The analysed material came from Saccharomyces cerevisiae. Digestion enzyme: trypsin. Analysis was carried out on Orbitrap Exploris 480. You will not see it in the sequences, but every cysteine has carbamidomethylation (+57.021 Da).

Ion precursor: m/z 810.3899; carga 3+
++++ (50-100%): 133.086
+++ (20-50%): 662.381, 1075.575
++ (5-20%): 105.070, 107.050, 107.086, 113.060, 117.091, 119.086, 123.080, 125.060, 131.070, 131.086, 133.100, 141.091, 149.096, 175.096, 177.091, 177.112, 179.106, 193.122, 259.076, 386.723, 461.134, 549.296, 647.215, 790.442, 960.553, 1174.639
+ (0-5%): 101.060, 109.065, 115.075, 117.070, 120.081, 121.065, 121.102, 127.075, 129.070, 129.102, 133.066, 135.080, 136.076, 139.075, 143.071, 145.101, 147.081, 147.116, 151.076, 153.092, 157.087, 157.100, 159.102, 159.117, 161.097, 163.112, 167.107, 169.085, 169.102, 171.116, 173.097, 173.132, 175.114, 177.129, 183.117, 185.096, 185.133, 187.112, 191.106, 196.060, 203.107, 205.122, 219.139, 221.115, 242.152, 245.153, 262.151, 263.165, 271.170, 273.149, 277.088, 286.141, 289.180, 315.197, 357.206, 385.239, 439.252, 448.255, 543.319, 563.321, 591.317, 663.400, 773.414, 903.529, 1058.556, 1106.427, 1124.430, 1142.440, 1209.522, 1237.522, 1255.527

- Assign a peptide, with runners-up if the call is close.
  EM[+15.9949]SDWFKDSLVN[+0.9840]GLQLTSVSR (0.99)

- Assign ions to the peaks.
  120.081  imm. F
259.076  b2-H2O
262.151  y2
277.088  b2
286.141  internal N[+0.9840]GL
386.723  y7-H2O(2+)
448.255  y4
461.134  b4-H2O
549.296  y5
647.215  b5-H2O
662.381  y6
773.414  y7-NH3
790.442  y7
903.529  y8
960.553  y9
1058.556  y10-NH3
1075.575  y10
1124.430  b9-H2O
1142.440  b9
1174.639  y11
1237.522  b10-H2O
1255.527  b10

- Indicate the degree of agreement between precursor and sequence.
  The theoretical value, m/z 810.3933, yields a relative error of -4.2 ppm.

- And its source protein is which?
  Alanine--glyoxylate aminotransferase 1 (AGX1, P43567), residues 288 to 308.